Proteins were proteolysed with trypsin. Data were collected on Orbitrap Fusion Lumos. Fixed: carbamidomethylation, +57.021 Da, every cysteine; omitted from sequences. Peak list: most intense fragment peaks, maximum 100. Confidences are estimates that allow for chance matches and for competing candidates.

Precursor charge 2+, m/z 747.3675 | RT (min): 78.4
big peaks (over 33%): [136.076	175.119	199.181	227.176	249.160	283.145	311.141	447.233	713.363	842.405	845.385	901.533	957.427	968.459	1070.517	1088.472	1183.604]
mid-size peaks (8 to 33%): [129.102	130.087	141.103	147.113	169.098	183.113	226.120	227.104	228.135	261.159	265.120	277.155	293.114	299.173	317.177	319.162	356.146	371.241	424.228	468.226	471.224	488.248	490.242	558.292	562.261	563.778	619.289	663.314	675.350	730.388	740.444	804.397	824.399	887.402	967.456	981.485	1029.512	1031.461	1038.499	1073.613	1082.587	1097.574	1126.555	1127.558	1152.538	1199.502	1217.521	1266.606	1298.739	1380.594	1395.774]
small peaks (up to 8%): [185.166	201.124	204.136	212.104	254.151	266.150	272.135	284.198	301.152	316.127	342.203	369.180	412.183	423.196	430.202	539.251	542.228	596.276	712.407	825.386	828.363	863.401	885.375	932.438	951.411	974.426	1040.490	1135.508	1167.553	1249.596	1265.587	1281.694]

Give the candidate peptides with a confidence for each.
YFLIDEPQPTDR, very high

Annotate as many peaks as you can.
[(136.08, "imm. Y"), (713.36, "y6"), (957.43, "y8"), (283.15, "a2"), (311.14, "b2"), (175.12, "y1"), (1070.52, "y9"), (842.41, "y7"), (1183.60, "y10"), (488.25, "y4"), (824.40, "y7-H2O"), (471.22, "y4-NH3"), (424.23, "b3"), (342.20, "internal LID"), (539.25, "internal PQPTD"), (272.14, "y2-H2O"), (825.39, "y7-NH3")]